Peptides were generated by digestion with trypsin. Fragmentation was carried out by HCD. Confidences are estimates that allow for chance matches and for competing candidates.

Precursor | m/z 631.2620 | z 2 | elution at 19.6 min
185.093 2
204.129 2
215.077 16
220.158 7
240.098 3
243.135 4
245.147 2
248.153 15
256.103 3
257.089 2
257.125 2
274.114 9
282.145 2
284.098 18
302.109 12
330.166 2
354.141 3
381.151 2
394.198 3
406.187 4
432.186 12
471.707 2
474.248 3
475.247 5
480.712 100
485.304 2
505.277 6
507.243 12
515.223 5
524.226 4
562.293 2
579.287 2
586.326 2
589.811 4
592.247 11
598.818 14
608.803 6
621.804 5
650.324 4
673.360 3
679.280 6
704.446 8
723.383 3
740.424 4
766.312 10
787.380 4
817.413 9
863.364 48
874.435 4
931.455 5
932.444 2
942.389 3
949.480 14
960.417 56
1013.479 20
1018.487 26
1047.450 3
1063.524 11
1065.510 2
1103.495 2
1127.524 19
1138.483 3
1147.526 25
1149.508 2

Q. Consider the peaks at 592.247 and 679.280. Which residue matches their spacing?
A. The residue matching the gap of 87.033 is serine (S), residue mass 87.032.

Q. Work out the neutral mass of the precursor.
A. Take the m/z, subtract 1.00728, multiply what remains by 2, and you get 1260.509 Da.

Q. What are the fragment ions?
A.
406.187  y(3)
592.247  y(5)
679.280  y(6)
766.312  y(7)
863.364  y(8)
432.186  y(8)^2+
960.417  y(9)
480.712  y(9)^2+
1047.450  y(10)
524.226  y(10)^2+
215.077  b(2)
302.109  b(3)
471.707  y(9)-H2O^2+
515.223  y(10)-H2O^2+
284.098  b(3)-H2O
381.151  b(4)-H2O
274.114  a(3)
185.093  internal SP
282.145  internal SPP

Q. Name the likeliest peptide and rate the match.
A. [+43.0058]-GNSPPSSGEAC[+57.0215]R - 0.99

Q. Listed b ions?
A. b2 and b3.

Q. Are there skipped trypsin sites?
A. Missed cleavages: none.

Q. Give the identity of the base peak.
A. The peak at m/z 480.712 belongs to y(9)^2+, i.e. the last 9 residues (PPSSGEACR), charge 2+.